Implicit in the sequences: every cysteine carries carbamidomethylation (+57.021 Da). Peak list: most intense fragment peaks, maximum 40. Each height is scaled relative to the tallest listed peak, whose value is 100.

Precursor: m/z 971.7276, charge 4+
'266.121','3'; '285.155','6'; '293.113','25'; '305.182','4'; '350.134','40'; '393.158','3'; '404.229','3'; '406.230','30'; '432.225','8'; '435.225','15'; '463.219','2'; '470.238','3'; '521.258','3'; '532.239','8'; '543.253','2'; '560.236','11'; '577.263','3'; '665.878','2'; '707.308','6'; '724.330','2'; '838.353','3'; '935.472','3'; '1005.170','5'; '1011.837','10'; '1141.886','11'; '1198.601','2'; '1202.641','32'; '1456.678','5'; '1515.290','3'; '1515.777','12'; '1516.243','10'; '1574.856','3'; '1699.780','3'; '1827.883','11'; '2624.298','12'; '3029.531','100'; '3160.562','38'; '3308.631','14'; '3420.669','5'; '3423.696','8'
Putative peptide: YEGLNFMPEVSTPRPQEYGDKDKPCVVLLDTGTK - high
Modified residues: only the fixed ones
Precursor error: +0.1 ppm
Explained intensity: 71%
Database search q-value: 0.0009
Peak labels:
'266.121','3' [none]; '285.155','6' [internal GLN]; '293.113','25' [b2]; '305.182','4' [y3]; '350.134','40' [b3]; '393.158','3' [internal NFM]; '404.229','3' [none]; '406.230','30' [y4]; '432.225','8' [internal GLNF]; '435.225','15' [a4]; '463.219','2' [b4]; '470.238','3' [none]; '521.258','3' [y5]; '532.239','8' [none]; '543.253','2' [none]; '560.236','11' [b5-17]; '577.263','3' [b5]; '665.878','2' [y12(2+)]; '707.308','6' [b6-17]; '724.330','2' [b6]; '838.353','3' [b7-17]; '935.472','3' [none]; '1005.170','5' [none]; '1011.837','10' [none]; '1141.886','11' [none]; '1198.601','2' [none]; '1202.641','32' [y11]; '1456.678','5' [none]; '1515.290','3' [none]; '1515.777','12' [none]; '1516.243','10' [none]; '1574.856','3' [none]; '1699.780','3' [none]; '1827.883','11' [none]; '2624.298','12' [none]; '3029.531','100' [y27]; '3160.562','38' [y28]; '3308.631','14' [none]; '3420.669','5' [none]; '3423.696','8' [none]

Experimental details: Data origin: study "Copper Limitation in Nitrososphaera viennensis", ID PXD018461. The sample under study is from Nitrososphaera viennensis EN76. Experimental condition: strain: EN76; material: cells; treatment: copper limitation (TETA chelator); time: 13 days; extract: TRIzol protein extract. Proteolysis: trypsin. The instrument in this experiment was Q Exactive Plus. Note that fragments of known charge are reported as if singly charged.